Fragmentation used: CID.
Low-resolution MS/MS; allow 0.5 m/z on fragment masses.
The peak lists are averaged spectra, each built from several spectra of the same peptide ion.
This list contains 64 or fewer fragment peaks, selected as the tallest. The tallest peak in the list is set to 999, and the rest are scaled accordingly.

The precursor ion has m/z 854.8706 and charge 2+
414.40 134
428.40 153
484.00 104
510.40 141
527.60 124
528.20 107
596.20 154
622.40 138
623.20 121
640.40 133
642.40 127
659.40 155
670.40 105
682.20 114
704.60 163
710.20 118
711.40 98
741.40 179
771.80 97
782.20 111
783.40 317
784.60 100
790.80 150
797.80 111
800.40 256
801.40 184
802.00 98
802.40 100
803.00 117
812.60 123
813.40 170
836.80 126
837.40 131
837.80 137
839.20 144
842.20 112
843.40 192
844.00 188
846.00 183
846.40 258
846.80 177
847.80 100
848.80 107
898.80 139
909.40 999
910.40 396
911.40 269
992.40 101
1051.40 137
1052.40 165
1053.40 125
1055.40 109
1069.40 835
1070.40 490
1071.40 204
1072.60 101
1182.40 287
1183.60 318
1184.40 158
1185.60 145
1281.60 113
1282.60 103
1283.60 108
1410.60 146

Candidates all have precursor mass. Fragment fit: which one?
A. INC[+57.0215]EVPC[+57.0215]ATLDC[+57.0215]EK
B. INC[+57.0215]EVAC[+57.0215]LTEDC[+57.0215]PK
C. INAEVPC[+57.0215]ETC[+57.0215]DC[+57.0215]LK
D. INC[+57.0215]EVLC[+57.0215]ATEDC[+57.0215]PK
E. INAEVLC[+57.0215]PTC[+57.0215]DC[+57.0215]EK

INAEVLC[+57.0215]PTC[+57.0215]DC[+57.0215]EK, candidate E. Matched b and y ion counts: 2 for A, 2 for B, 7 for C, 1 for D and 12 for E.

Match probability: 0.99
Assignments:
  909.40 y7
  1069.40 y8
  1182.40 y9
  1281.60 y10
  1410.60 y11
  741.40 y12^2
  640.40 b6
  800.40 b7
  1051.40 y8-H2O
  1052.40 y8-NH3
  622.40 b6-H2O
  783.40 b7-NH3
  846.00 precursor-H2O^2
  784.60 b7-NH3 iso1
  910.40 y7 iso1
  1053.40 y8-NH3 iso1
  1070.40 y8 iso1
  1282.60 y10 iso1